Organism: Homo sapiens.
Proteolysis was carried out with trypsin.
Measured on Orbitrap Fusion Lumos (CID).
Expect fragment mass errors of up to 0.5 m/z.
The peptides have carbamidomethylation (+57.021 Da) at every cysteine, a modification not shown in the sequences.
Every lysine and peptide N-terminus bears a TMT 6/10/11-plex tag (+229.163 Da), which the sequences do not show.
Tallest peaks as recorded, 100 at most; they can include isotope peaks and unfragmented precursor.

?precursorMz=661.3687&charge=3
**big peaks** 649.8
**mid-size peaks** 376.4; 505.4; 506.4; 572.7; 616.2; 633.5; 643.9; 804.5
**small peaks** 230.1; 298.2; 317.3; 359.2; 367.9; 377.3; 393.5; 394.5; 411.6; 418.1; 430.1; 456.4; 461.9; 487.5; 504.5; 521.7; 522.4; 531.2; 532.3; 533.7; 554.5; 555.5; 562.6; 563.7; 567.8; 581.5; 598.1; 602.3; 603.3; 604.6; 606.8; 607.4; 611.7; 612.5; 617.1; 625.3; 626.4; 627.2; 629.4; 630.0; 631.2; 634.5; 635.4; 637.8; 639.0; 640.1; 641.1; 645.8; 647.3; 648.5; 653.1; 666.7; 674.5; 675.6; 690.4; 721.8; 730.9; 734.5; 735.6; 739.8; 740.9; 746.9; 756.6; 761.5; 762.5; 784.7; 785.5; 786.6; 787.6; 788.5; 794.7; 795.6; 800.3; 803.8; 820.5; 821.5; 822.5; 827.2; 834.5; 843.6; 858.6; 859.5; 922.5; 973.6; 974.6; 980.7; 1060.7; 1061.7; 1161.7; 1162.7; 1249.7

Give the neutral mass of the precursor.
1981.084 Da = 3 × (m/z − 1.00728).

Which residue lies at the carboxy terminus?
Lysine [K].

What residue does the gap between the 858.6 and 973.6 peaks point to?
The two peaks differ by 115.0; this matches aspartate (D), residue mass 115.0.

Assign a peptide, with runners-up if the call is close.
ILSMLADSTSTQEK (prob. 99%)

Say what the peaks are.
y1 = 376.4; y1 M+1 = 377.3; y2 = 505.4; y2 M+1 = 506.4; b9-H2O 2+ = 572.7; b9 2+ = 581.5; b10-H2O 2+ = 616.2; y3 = 633.5; b4 = 674.5; b11 2+ = 675.6; y4 = 734.5; y5 = 821.5; b6 = 858.6; b7 = 973.6

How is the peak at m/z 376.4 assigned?
You are looking at y1 at m/z 376.4, which corresponds to the last residue (K), charge 1+.

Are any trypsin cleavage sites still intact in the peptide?
None.